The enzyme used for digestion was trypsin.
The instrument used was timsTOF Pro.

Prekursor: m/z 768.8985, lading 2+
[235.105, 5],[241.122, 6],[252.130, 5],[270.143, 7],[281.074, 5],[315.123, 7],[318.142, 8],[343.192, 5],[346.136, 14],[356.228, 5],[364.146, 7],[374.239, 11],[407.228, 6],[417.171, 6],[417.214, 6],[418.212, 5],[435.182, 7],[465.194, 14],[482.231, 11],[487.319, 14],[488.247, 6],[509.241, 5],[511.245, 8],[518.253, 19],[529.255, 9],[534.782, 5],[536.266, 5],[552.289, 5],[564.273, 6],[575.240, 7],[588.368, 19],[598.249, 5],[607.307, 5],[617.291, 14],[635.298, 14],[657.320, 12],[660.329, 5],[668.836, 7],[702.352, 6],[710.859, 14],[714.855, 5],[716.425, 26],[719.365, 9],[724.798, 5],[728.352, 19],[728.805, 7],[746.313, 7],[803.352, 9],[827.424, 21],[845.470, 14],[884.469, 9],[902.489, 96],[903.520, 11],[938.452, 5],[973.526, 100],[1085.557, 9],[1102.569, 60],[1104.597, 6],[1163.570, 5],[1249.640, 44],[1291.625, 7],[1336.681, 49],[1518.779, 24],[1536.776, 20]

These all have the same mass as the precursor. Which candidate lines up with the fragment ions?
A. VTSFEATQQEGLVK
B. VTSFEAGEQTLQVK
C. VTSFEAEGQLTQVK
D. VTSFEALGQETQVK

VTSFEAGEQTLQVK, listed as B.

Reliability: 0.99
Peak assignments: internal SF = 235.105; b3-H2O = 270.143; internal SFE-H2O = 346.136; y3-H2O = 356.228; internal SFE = 364.146; y3 = 374.239; b4-H2O = 417.214; internal TSFE = 465.194; y4 = 487.319; a5 = 536.266; b5 = 564.273; y5 = 588.368; a6 = 607.307; b6-H2O = 617.291; b6 = 635.298; y12-NH3++ = 660.329; y12++ = 668.836; y13-NH3++ = 710.859; y6 = 716.425; y13++ = 719.365; b8-H2O = 803.352; y7 = 845.470; y8-H2O = 884.469; y8 = 902.489; y9 = 973.526; y10-NH3 = 1085.557; y10 = 1102.569; b11 = 1163.570; y11 = 1249.640; b12 = 1291.625; y12 = 1336.681; precursor = 1536.776